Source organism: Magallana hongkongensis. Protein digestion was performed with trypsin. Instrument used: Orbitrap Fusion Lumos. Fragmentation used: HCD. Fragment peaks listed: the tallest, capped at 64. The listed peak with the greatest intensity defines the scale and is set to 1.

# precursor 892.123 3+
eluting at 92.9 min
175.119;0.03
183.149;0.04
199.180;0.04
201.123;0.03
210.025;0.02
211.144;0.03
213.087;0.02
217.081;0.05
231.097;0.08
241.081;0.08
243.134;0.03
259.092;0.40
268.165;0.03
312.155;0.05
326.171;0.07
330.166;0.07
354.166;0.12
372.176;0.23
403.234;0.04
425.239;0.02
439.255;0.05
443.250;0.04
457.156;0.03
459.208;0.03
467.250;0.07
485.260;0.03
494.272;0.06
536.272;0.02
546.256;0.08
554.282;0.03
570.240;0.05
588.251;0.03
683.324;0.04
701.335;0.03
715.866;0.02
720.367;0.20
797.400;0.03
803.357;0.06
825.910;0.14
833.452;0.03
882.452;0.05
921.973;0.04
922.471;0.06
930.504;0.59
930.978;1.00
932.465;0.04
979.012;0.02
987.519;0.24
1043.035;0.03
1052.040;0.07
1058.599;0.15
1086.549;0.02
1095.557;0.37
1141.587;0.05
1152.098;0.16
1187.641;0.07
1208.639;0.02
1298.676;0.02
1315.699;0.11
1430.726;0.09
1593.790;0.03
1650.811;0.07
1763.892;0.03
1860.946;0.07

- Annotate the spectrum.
  175.119 y1; 183.149 int(LP-CO); 201.123 int(IS); 211.144 int(LP); 217.081 int(SE); 231.097 a2; 241.081 b2-H2O; 243.134 int(EI); 259.092 b2; 268.165 int(PLG); 312.155 int(ISE-H2O); 330.166 int(ISE); 354.166 b3-H2O; 372.176 b3; 443.250 int(EIIS); 467.250 b4-H2O; 485.260 b4; 494.272 y4; 546.256 int(PLGYD); 554.282 b5-H2O; 683.324 b6-H2O; 701.335 b6; 715.866 y12++; 720.367 y6; 797.400 y13++; 825.910 y14++; 833.452 y7; 882.452 y15++; 921.973 y16-H2O++; 922.471 y16-NH3++; 930.504 y8; 930.978 y16++; 979.012 y17-NH3++; 987.519 y17++; 1043.035 y18-H2O++; 1052.040 y18++; 1058.599 y9; 1086.549 y19-H2O++; 1095.557 y19++; 1152.098 y20++; 1187.641 y10; 1208.639 y21++; 1298.676 y11-NH3; 1315.699 y11; 1430.726 y12; 1593.790 y13; 1650.811 y14; 1763.892 y15; 1860.946 y16

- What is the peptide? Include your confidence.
  EEIISELPLGYDQEKPLPEFTAR
Reliability: 99%